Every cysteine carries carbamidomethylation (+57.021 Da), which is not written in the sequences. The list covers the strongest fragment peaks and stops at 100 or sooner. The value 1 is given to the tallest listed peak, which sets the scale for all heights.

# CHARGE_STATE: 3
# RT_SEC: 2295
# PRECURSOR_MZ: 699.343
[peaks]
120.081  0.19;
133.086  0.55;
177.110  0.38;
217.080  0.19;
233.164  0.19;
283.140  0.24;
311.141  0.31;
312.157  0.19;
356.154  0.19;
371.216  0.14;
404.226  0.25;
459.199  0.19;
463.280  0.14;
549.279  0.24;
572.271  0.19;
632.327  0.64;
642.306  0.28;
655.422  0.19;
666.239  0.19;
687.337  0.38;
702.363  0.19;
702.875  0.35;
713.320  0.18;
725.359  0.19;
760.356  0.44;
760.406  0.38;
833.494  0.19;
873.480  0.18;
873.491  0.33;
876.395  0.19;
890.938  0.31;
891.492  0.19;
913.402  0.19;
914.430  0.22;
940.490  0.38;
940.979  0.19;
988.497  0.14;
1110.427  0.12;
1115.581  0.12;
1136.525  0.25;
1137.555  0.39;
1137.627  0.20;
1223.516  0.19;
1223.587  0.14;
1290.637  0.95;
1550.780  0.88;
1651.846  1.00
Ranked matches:
1) ESVETFLGELREEMEVAK (confidence 90%)
Mods: none | Formula: C90H146N22O33S | Theoretical neutral mass: 2095.0143 Da | Explained intensity: 36% | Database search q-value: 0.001 | Residues the ladder does not order: E1-S2, G8-E13, M14-K18
Fragment assignments: y11+ = 1290.637, y12++ +L = 702.363, y13+ +F = 1550.780, y14+ +T = 1651.846, y15++ +E = 890.938, y16++ +V = 940.490, b2+ +ES = 217.080, b13++ = 760.356, b12-NH3++ = 687.337, immonium F = 120.081

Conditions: Source species: Opisthorchis viverrini. Experimental condition: material: extracellular vesicles pelleting at 15,000 g (microvesicles); extract: EV cargo (luminal) proteins. Digest: trypsin. Measurements were performed with TripleTOF 6600 as the instrument.